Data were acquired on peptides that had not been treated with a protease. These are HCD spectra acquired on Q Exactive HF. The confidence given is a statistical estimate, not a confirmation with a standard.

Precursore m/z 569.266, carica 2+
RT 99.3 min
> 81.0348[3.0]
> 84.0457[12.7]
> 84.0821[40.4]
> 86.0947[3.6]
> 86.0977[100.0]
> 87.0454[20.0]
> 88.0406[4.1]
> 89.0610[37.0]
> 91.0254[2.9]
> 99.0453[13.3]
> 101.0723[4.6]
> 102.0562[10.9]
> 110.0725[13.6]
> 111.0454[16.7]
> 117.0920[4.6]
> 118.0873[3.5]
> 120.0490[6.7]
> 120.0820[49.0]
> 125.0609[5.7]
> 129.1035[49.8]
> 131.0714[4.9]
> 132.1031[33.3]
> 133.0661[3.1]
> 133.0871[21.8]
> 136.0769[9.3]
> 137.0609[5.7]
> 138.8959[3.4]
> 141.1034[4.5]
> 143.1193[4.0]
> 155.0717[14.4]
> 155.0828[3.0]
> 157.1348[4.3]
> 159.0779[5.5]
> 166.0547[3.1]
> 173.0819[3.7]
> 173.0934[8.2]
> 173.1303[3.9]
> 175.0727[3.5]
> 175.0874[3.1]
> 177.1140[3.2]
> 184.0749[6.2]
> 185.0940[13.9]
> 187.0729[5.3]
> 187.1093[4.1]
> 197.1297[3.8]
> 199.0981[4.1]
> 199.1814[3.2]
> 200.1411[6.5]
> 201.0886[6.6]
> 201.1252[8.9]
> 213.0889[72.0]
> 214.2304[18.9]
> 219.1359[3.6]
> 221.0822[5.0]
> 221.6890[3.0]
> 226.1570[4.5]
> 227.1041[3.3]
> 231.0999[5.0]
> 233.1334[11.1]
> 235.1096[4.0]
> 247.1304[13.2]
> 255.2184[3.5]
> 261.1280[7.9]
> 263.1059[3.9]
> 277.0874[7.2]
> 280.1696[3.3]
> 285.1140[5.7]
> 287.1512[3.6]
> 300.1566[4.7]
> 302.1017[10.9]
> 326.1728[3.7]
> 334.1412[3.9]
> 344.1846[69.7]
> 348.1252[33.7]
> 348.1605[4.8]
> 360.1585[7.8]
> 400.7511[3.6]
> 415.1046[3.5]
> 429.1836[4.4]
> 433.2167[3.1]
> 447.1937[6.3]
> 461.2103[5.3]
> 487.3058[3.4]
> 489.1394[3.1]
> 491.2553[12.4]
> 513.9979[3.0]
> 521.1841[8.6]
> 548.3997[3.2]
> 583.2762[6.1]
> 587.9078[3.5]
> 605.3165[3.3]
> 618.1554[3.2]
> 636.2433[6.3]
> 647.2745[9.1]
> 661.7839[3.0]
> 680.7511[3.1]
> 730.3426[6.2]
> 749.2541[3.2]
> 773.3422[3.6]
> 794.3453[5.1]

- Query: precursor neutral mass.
  That works out to 1136.517 Da: (m/z − 1.00728) × 2.

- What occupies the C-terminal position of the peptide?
  Leucine or isoleucine, symbol L/I.

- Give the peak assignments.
  132.1031: y1+ +L
247.1304: y2+ +D
344.1846: y3+ +P
491.2553: y4+ +F
201.0886: b2+ +AE
348.1252: b3+ +M(+15.99)
461.2103: b4+ +I
647.2745: b6+ +GE
794.3453: b7+ +F
326.1728: y3-H2O+
583.2762: b6-CH4SO+
730.3426: b7-CH4SO+
173.0934: a2+
433.2167: a4+
300.1566: int. IGE
334.1412: int. GEF
360.1585: int. FPD
447.1937: int. EM(+15.99)IG
84.0457: immonium E-H2O
86.0977: immonium L/I
88.0406: immonium D
102.0562: immonium E
120.0820: immonium F

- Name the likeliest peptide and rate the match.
  AEM(+15.99)IGEFPDL - confident, 99%